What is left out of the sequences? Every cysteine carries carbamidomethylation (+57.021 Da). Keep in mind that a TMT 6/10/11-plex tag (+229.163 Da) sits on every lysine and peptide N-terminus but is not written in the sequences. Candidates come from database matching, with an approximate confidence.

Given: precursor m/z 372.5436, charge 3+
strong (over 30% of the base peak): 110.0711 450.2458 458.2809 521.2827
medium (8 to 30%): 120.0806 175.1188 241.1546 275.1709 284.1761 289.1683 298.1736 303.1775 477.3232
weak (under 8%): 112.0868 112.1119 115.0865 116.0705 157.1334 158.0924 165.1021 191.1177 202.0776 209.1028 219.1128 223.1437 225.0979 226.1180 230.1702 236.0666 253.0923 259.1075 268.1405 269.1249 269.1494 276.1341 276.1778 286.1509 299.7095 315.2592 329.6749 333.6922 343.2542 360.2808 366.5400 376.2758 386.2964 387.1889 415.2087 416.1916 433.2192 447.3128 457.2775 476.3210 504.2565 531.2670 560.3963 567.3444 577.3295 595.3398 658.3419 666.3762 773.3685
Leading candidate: LDHAFQR
Certainty: almost certain
Modified residues: only the fixed ones
Precursor mass error: +0.3 ppm
Intensity explained: 77%
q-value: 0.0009
Termini: one end was not made by the enzyme
Order taken from the database: none
Annotated peaks: imm. H at 110.07; b2 at 458.28; y4 at 521.28; y3 at 450.25; b3(2+) at 298.17; y1 at 175.12; imm. F at 120.08; y2 at 303.18; b3-H2O(2+) at 289.17; y2-NH3 at 286.15; cleaved tag at 230.17; b3 at 595.34; b1 at 343.25; int AF-CO at 191.12; a1 at 315.26; y5(2+) at 329.67; int FQ at 276.13; b4(2+) at 333.69; a3 at 567.34; imm. R-NH3 at 112.09; y3-NH3 at 433.22; y1-NH3 at 158.09; b3-H2O at 577.33; y5 at 658.34; y4-NH3 at 504.26; prec-H2O(3+) at 366.54; y6 at 773.37; int AF at 219.11; b4 at 666.38; int DH-CO at 225.10; y6(2+) at 387.19; int HA at 209.10; int DH at 253.09

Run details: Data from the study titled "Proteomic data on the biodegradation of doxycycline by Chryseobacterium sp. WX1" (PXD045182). The sample under study is from Chryseobacterium sp. P567. Recorded for this sample: strain: WX1; material: cells; time: 24 h; medium: doxycycline degradation medium. The protein sample was treated with trypsin for digestion. Fragmentation by HCD; spectra measured on Orbitrap Exploris 480.